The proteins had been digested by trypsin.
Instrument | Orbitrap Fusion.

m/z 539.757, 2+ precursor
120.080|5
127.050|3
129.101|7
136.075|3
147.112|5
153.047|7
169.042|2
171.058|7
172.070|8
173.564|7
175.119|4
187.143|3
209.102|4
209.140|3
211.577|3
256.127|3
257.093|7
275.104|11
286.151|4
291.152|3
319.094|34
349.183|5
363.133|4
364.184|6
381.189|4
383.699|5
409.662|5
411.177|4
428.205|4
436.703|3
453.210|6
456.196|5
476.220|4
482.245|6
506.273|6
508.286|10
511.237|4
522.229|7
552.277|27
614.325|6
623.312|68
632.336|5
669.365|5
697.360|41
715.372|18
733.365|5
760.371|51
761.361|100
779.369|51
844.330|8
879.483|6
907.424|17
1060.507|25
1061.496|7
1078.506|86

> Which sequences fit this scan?
GNFHAVYRD
Reliability: 99%
Not ruled out: none close

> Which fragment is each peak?
imm. F = 120.080; imm. Y = 136.075; b2 = 172.070; a4 = 428.205; y3 = 453.210; b4 = 456.196; y8++ = 511.237; y4 = 552.277; y5 = 623.312; y6 = 760.371; precursor = 1078.506

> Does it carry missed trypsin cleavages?
1; cleavage was missed after R8.

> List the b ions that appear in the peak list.
b2 and b4.

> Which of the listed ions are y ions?
y3, y4, y5, y6 and y8.

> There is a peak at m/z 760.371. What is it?
At m/z 760.371 the ion is y6, which denotes the last 6 residues (HAVYRD), charge 1+.